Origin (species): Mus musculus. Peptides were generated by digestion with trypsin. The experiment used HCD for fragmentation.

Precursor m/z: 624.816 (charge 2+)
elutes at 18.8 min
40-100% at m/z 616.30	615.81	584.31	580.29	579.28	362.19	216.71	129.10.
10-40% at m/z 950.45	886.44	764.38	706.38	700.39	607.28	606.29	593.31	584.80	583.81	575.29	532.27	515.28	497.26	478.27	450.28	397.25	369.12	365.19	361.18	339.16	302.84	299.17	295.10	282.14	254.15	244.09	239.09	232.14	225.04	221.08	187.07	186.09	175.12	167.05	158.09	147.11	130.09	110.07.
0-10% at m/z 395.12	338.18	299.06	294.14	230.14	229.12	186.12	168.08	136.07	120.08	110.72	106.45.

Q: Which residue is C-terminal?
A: Lysine, written K.

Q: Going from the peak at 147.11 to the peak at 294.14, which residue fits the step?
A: Peak-to-peak difference 147.03; matches methionine (M) with oxidation, residue mass 147.04.

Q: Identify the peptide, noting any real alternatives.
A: QGLGEGKPTSM(+15.99)K (99%)

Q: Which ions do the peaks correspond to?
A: 129.10 -> y1-H2O | 579.28 -> y5 | 950.45 -> y9 | 515.28 -> y5-CH4SO | 282.14 -> b3-NH3 | 147.11 -> y1 | 186.09 -> b2 | 764.38 -> y7 | 299.17 -> b3 | 532.27 -> y10^2 | 339.16 -> b4-NH3 | 158.09 -> a2 | 700.39 -> y7-CH4SO | 244.09 -> internal-GEG | 130.09 -> y1-NH3 | 168.08 -> b2-H2O | 338.18 -> b4-H2O | 294.14 -> y2

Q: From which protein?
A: Cytochrome P450 3A13 (Cyp3a13, Q64464), residues 162 to 173.

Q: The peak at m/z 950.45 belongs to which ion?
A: That's y9 at m/z 950.45, in other words the last 9 residues (GEGKPTSMK), charge 1+.

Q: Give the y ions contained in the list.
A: y1, y2, y5, y7, y9 and y10.

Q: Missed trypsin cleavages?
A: Count: 0.